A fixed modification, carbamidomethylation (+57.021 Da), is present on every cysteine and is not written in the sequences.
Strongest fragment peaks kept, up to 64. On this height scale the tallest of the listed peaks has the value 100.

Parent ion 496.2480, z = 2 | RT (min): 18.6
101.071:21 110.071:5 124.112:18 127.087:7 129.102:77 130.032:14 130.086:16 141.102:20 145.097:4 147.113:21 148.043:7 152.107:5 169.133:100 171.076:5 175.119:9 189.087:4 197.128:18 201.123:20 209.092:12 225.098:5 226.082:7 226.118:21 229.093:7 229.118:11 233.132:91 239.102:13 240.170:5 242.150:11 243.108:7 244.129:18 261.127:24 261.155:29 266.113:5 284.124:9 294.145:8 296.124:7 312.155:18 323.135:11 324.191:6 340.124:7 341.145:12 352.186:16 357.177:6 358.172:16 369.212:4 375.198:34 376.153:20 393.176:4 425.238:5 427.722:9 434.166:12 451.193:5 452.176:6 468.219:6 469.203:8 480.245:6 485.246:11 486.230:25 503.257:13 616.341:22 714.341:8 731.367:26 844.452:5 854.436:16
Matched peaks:
y1	147.113
y2	261.155
y3	375.198
y4	503.257
y5	616.341
y6	731.367
y7	844.452
b2	261.127
b3	376.153
y1-H2O	129.102
y1-NH3	130.086
y2-NH3	244.129
y3-NH3	358.172
y4-H2O	485.246
y4-NH3	486.230
y6-NH3	714.341
b2-CH4SO	197.128
b3-CH4SO	312.155
b4-CH4SO	425.238
a2	233.132
int. DLQ	357.177
imm. Q	101.071
Best hit: M[+15.9949]LDLQNNK (confidence 0.99)
Mods: oxidation on M1
Elemental formula: C40H70N12O15S
Calculated mass: 990.4804 Da
Precursor error: +1.0 ppm
Bond coverage: 7 of 7
Source protein: Asporin (ASPN, Q9BXN1)
Position in protein: 106-113
Species: Homo sapiens
Precursor neutral mass: 990.481 Da

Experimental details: This sample is of Homo sapiens origin. Sample conditions: material: normal palmar fascia explant tissue; clinical group: normal (carpal tunnel surgery control). The proteins underwent trypsin digestion. Data acquired on Q Exactive.